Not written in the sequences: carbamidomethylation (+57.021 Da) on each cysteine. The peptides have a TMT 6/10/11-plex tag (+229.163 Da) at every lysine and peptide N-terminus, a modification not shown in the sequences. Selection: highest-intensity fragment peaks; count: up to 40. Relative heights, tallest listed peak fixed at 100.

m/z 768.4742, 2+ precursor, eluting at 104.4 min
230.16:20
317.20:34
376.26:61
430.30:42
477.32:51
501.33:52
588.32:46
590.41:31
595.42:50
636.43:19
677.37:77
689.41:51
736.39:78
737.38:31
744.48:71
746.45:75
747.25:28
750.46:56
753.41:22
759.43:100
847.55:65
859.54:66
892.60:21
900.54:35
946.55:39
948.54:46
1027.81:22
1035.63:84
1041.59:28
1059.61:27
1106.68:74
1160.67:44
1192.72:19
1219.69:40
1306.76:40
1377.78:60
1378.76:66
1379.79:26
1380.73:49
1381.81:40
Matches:
* SLASTGLSLTK - secure
Mods: only the fixed ones; Precursor mass error: +0.2 ppm; Bond coverage: 10 of 10; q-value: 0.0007; From protein: Phosphatidylinositol-binding clathrin assembly protein (PICALM, Q13492); Location: 308-318; Species: Homo sapiens; Observed mass: 1534.934 Da
Marked peaks: 376.26 y1, 477.32 y2, 590.41 y3, 677.37 y4, 847.55 y6, 948.54 y7, 1035.63 y8, 1106.68 y9, 1219.69 y10, 317.20 b1, 430.30 b2, 501.33 b3, 588.32 b4, 689.41 b5, 746.45 b6, 859.54 b7, 946.55 b8, 1059.61 b9, 1160.67 b10, 1041.59 b9-H2O, 759.43 precursor-H2O++

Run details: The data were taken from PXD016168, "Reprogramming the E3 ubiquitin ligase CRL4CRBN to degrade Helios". The origin of the sample is Homo sapiens. The sample: run type: fraction series; strain: Jurkat; material: cells; health: T-cell acute lymphoblastic leukemia cell line; time: 4 hours; tmt channels: vehicle (DMSO) x3, ALV1 1 µM, ALV2 1 µM; fraction: 5. Protease for the digest: trypsin. The fragmentation method was CID, and the measurements were made on Orbitrap Fusion Lumos. Fragment m/z values are accurate only to about 0.5.